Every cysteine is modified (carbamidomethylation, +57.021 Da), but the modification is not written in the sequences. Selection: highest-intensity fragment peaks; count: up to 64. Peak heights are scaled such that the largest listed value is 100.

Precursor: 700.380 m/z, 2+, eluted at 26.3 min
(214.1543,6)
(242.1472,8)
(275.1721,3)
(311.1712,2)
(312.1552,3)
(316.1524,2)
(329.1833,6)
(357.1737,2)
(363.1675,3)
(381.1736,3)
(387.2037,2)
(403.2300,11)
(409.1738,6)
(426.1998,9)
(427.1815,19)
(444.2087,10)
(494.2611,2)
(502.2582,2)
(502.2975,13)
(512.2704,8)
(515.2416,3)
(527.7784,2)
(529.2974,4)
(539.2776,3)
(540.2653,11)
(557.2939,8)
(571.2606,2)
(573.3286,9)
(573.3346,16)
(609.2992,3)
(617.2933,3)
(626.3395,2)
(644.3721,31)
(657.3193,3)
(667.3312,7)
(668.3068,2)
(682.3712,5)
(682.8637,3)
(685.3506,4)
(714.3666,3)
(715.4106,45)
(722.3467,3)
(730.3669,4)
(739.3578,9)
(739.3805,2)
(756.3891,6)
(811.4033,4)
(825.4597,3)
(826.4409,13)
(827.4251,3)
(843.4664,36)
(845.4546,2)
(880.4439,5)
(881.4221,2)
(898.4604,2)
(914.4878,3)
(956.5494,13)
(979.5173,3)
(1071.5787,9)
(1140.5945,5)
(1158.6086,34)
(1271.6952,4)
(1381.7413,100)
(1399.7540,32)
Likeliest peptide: QISDLQAAAVQGAK (prob. 99%)
Modifications: none
Formula: C59H102N18O21
Monoisotopic mass: 1398.7467 Da
Matched intensity: 67%
Protein's organism: Caulobacter vibrioides
Measured neutral mass: 1398.745 Da
Identified fragments: y3 +GAK 275.1721, y4 +Q 403.2300, y5 +V 502.2975, y6 +A 573.3346, y7 +A 644.3721, y8 +A 715.4106, y9 +Q 843.4664, y10 +L 956.5494, y11 +D 1071.5787, y12 +S 1158.6086, y13 +I 1271.6952, b2 +QI 242.1472, b3 +S 329.1833, b4 +D 444.2087, b5 +L 557.2939, b6 +Q 685.3506, b7 +A 756.3891, b8 +A 827.4251, b9 +A 898.4604, y9-NH3 826.4409, y11-NH3 2+ 527.7784, y12-H2O 1140.5945, b3-H2O 311.1712, b3-NH3 312.1552, b4-H2O 426.1998, b4-NH3 427.1815, b5-H2O 539.2776, b5-NH3 540.2653, b7-NH3 739.3578, b9-H2O 880.4439, b10-H2O 979.5173, a2 214.1543, a5 529.2974, p 1399.7540, ISD internal 316.1524, DLQ internal 357.1737

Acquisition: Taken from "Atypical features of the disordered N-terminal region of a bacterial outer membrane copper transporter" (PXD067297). Organism of origin: Caulobacter vibrioides NA1000. Experimental condition: strain: NA1000; medium: PYE. Digestion of the proteins employed trypsin. Acquisition was done on timsTOF Pro.